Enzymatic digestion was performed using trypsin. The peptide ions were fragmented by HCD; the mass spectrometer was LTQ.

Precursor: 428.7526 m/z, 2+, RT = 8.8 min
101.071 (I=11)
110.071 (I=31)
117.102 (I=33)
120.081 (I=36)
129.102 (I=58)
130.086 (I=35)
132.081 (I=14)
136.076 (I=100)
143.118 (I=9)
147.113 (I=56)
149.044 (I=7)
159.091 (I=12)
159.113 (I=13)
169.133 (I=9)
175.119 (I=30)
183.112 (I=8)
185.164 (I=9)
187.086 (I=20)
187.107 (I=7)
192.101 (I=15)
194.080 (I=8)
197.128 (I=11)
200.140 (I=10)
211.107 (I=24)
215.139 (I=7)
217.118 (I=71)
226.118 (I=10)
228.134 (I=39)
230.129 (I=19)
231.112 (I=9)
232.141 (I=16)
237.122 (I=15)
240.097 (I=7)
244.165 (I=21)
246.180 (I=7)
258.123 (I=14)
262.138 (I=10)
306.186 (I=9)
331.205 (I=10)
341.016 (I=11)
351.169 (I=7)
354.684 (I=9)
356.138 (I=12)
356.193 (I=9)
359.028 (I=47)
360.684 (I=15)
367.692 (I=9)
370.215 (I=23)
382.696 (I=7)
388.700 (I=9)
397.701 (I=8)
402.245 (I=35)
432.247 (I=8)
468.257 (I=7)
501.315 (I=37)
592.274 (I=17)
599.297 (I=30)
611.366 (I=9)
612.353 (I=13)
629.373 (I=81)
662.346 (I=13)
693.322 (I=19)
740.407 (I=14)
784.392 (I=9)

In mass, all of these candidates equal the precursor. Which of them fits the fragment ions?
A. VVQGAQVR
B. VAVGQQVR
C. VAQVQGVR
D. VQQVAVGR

Option D. Counting the matched b and y ions gives 2 for A, 2 for B, 2 for C and 8 for D.

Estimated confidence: near certain, 99%
Annotated peaks: y6 (629.373) | b2 (228.134) | y5 (501.315) | y4 (402.245) | y1 (175.119) | b2-17 (211.107) | y2 (232.141) | y7-17 (740.407) | Imm-Q (101.071) | y3 (331.205) | a2 (200.140) | b3 (356.193)